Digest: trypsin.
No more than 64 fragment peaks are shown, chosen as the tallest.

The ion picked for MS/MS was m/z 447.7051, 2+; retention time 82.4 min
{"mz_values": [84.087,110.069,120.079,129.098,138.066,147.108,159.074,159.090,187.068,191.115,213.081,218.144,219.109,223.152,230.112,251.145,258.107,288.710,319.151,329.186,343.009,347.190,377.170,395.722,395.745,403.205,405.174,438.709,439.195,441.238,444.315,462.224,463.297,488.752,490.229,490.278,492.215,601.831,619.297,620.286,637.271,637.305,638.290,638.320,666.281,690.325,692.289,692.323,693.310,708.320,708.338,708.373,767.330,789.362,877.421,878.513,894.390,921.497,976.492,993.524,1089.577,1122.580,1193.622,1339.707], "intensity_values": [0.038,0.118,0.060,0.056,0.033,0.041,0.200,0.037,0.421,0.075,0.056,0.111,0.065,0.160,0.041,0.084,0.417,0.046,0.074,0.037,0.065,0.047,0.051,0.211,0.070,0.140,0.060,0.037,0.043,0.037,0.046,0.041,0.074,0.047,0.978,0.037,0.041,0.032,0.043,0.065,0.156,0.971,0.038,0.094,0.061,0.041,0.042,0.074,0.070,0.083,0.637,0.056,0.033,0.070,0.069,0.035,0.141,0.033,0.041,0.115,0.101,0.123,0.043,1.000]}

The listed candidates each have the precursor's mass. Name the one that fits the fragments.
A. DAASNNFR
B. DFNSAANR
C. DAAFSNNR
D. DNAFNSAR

C

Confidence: 0.95
Interpreted peaks:
imm(F) 120.079
a2 159.074
b2 187.068
a3 230.112
b3 258.107
y5²⁺ 319.151
y3 403.205
b4 405.174
parent-H2O²⁺ 438.709
parent-NH3²⁺ 439.195
y4 490.229
b5 492.215
y5-H2O 619.297
y5-NH3 620.286
y5 637.305
y6-H2O 690.325
y6 708.338